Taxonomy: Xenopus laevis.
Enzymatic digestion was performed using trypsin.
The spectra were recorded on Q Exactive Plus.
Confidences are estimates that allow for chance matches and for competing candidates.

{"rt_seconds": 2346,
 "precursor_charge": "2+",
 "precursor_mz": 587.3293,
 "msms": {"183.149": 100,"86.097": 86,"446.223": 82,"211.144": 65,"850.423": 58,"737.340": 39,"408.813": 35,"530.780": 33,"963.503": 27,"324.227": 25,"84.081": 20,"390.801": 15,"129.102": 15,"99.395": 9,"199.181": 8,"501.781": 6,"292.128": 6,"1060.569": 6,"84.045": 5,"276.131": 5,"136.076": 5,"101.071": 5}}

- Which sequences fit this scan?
  LPILYQPSDK, probability 0.99

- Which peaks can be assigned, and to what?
  84.05 = imm(Q-NH3), 84.08 = imm(K-NH3), 86.10 = imm(L/I), 101.07 = imm(Q), 129.10 = y1-H2O, 136.08 = imm(Y), 183.15 = a2, 211.14 = b2, 292.13 = int. YQ, 324.23 = b3, 446.22 = y4, 530.78 = y9^2, 737.34 = y6, 850.42 = y7, 963.50 = y8, 1060.57 = y9

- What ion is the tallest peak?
  m/z 183.149 is labelled a2, which refers to the first 2 residues (LP), charge 1+, minus CO.

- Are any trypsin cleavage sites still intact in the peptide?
  No missed cleavages.